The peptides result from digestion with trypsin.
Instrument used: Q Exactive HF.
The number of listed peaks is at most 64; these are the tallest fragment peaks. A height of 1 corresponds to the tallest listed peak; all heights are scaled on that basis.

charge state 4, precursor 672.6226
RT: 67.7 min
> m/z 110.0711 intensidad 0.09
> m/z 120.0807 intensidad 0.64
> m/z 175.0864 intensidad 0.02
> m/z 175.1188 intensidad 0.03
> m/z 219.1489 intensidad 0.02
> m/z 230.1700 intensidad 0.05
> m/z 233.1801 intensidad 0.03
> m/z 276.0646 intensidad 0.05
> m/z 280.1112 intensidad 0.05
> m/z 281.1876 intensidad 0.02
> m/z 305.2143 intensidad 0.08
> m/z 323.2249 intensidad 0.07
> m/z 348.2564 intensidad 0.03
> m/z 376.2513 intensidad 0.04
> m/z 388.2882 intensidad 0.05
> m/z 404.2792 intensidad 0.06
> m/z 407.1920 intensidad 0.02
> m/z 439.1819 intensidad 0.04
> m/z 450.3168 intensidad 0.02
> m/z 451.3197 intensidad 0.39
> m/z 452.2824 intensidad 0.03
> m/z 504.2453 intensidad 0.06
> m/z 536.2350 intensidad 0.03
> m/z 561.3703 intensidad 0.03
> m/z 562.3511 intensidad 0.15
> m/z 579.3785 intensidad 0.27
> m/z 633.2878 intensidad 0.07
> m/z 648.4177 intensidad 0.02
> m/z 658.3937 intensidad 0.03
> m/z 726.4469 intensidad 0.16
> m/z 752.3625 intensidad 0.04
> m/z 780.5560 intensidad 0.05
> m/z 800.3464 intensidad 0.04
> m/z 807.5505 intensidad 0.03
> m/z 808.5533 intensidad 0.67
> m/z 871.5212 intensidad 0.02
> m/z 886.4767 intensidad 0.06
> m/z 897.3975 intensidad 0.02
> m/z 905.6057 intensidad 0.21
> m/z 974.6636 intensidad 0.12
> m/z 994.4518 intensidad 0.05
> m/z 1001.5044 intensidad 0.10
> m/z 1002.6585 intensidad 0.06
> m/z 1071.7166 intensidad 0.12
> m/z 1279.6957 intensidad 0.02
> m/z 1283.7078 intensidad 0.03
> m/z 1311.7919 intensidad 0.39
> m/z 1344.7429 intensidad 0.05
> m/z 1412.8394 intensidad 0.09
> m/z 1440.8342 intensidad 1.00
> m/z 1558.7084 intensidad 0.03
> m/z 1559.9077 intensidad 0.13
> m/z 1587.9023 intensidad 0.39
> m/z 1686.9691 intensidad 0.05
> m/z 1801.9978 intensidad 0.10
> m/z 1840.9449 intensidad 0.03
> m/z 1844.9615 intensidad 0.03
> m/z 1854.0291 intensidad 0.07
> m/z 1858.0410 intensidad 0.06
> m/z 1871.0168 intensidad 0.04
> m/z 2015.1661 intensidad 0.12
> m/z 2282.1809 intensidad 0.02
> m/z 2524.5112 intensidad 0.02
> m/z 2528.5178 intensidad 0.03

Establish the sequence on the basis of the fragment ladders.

In neutral form, the 4+ precursor at m/z 672.6226 has a mass of 2686.461 Da.

y fragments, read from the C-terminus, starting with one water and one proton (19.018):
y1 451.3197: +432.3019 = K(+304.21)
y2 579.3785: +128.0588 = Q
y3 726.4469: +147.0684 = F
y4 886.4767: +160.0298 = C(+57.02)
y5 1001.5044: +115.0277 = D
Step from the final y ion to the whole peptide (MH+): 1685.96 = a gap that this step does not resolve

b-ion ladder, read starting at the N-terminus, from a single proton (1.007):
b1 376.2513: +375.2440 = A with the terminal +304.21
b2 808.5533: +432.3020 = K(+304.21)
b3 905.6057: +97.0524 = P
b4 1002.6585: +97.0528 = P
b? 1311.7919: +309.1334 = a gap that this step does not resolve
b? 1440.8342: +129.0423 = E
b? 1587.9023: +147.0681 = F
b? 1686.9691: +99.0668 = V
b? 1801.9978: +115.0287 = D

These singly charged ions give only part of the sequence: (+304.21)-AK(+304.21)PP[gap 309.1334]EFVDC(+57.02)FQK(+304.21).

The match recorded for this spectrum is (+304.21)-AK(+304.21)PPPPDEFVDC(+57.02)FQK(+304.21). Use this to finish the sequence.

309.1334: PPD, 309.132 by calculation
Whole peptide: calculated 2686.461 Da, measured 2686.461.

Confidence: almost certain
Explained peaks: F immonium = 120.0807, internal DC(+57.02) = 276.0646, intact tag = 305.2143, a1 = 348.2564, b1 = 376.2513, internal PPPD = 407.1920, internal PPDE = 439.1819, y1 = 451.3197, internal PPPPD = 504.2453, internal PPPDE = 536.2350, y2-H2O = 561.3703, y2-NH3 = 562.3511, y2 = 579.3785, internal PPPPDE = 633.2878, y3 = 726.4469, a2 = 780.5560, b2 = 808.5533, y4 = 886.4767, b3 = 905.6057, a4 = 974.6636, y5 = 1001.5044, b4 = 1002.6585, b7 = 1311.7919, a8 = 1412.8394, b8 = 1440.8342, a9 = 1559.9077, b9 = 1587.9023, b10 = 1686.9691, b11 = 1801.9978